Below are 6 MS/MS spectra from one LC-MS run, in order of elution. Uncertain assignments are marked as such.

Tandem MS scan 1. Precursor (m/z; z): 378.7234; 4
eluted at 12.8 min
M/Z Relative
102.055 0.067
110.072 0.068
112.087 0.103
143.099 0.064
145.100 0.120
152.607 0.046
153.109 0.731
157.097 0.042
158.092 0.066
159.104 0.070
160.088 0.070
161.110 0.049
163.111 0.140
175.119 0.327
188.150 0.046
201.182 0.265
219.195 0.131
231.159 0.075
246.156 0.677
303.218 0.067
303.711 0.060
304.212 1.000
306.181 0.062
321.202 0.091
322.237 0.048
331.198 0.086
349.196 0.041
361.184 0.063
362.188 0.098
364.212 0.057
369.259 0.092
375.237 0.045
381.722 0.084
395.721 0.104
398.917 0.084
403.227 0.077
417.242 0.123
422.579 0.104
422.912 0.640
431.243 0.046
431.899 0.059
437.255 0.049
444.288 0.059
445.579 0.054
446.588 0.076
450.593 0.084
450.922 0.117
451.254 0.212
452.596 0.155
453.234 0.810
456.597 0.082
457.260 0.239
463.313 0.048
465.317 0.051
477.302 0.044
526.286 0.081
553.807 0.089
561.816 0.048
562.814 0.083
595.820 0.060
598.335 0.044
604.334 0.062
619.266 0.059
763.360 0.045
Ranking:
- [iTRAQ8plex]-RAEEDK[iTRAQ8plex]R - toss-up
- [iTRAQ8plex]-K[iTRAQ8plex]REEDAR - long shot
The fragments do not clearly separate these candidates.
Peaks accounted for under the best match:
m/z 102.06: imm(E)
m/z 112.09: imm(R-17)
m/z 158.09: y1-17
m/z 175.12: y1
m/z 231.16: b1^2
m/z 304.21: y2^2
m/z 331.20: b3^2
m/z 395.72: b4^2
m/z 417.24: y4-18^2
m/z 446.59: b6^3
m/z 453.23: b5^2
m/z 526.29: y6^2

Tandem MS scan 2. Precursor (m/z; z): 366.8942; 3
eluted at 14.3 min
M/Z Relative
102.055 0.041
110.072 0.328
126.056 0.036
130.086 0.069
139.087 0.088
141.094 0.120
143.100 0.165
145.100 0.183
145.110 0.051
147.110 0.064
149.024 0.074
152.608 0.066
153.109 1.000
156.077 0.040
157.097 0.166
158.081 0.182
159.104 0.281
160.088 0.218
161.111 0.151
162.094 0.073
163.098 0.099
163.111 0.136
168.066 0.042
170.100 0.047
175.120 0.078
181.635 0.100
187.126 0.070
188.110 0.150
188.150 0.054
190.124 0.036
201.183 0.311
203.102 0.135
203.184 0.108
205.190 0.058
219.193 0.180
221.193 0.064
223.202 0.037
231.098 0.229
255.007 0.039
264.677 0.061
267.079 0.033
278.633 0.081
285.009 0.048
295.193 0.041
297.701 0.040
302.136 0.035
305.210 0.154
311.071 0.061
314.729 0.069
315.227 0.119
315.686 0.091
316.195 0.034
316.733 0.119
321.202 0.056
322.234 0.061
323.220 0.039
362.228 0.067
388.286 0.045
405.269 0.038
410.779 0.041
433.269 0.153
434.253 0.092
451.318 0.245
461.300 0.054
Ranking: none found

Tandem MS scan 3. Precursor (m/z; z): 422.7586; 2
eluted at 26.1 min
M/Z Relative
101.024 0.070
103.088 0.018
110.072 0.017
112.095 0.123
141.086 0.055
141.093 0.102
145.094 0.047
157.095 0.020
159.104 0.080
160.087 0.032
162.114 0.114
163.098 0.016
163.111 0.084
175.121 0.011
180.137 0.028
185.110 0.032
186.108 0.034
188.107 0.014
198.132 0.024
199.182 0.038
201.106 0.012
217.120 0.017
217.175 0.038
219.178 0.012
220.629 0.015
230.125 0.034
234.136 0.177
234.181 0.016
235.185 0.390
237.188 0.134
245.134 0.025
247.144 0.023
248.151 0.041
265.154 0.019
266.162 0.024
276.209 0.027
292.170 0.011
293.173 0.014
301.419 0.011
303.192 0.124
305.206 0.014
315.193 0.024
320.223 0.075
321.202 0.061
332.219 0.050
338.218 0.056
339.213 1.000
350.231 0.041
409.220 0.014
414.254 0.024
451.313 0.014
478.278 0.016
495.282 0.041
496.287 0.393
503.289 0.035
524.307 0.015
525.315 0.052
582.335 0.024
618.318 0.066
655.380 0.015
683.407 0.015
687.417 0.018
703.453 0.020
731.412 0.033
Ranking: no peptide assigned

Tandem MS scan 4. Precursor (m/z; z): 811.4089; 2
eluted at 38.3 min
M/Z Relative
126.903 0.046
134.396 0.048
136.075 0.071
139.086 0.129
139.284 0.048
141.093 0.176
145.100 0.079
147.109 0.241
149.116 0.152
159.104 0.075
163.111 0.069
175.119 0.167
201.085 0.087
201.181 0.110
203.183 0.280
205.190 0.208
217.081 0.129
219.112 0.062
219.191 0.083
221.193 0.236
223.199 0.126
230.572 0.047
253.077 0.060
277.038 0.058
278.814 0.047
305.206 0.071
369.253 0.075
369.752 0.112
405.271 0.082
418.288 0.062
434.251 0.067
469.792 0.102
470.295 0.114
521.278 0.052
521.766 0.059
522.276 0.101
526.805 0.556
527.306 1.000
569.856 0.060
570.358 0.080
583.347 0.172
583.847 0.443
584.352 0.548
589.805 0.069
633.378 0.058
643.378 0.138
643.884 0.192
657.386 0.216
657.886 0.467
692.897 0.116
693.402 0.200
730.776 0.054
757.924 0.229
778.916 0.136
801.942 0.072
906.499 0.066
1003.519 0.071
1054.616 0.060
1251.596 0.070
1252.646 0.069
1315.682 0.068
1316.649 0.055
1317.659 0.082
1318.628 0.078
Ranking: not identified

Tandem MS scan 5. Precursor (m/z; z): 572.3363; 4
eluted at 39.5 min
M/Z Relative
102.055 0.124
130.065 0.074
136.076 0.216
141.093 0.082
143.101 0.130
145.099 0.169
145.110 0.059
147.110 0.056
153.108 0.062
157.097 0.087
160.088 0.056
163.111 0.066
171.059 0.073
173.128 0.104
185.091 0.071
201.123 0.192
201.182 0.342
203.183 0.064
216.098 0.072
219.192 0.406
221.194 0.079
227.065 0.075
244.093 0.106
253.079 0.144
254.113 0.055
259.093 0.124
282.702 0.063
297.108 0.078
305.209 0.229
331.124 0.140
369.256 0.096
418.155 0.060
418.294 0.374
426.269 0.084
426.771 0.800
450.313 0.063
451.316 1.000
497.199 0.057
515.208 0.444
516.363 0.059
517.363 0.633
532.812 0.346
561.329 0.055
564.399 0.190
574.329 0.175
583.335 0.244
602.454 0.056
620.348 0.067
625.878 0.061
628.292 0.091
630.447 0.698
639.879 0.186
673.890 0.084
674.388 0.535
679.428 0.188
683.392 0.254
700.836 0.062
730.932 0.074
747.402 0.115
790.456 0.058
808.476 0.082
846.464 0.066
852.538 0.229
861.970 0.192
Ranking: not identified

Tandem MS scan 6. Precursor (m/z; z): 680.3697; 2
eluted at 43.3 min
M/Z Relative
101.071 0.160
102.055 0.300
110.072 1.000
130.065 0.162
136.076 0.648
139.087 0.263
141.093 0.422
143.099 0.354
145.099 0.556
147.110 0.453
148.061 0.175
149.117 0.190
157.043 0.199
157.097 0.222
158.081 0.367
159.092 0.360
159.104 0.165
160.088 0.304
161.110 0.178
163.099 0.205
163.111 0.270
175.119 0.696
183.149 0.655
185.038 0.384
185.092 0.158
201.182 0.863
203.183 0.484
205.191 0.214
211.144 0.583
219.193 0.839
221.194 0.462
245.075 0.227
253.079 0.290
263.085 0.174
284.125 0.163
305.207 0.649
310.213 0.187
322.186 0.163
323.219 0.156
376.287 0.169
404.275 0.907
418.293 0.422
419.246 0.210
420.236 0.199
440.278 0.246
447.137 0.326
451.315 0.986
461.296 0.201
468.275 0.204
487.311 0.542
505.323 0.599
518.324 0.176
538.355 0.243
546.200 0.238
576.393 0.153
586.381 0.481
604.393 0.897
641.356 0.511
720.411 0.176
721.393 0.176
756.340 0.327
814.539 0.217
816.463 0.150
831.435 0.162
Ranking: unknown

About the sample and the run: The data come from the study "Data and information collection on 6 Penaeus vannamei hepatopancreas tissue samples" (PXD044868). organism=Penaeus vannamei. Shrimp (Penaeus vannamei) were injected with dsRNA against interferon regulatory factor (PvIRF) or control EGFP dsRNA, then infected with white spot syndrome virus 12 h later. Hepatopancreas was collected 12 h after infection, pooled into three subgroups per group, and profiled by iTRAQ quantitative proteomics. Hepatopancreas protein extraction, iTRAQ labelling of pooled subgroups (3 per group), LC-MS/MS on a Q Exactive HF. Experimental condition: material: hepatopancreas; treatment: white spot syndrome virus infection; time: 12 h post infection. The digesting enzyme was trypsin. Instrument = Q Exactive HF.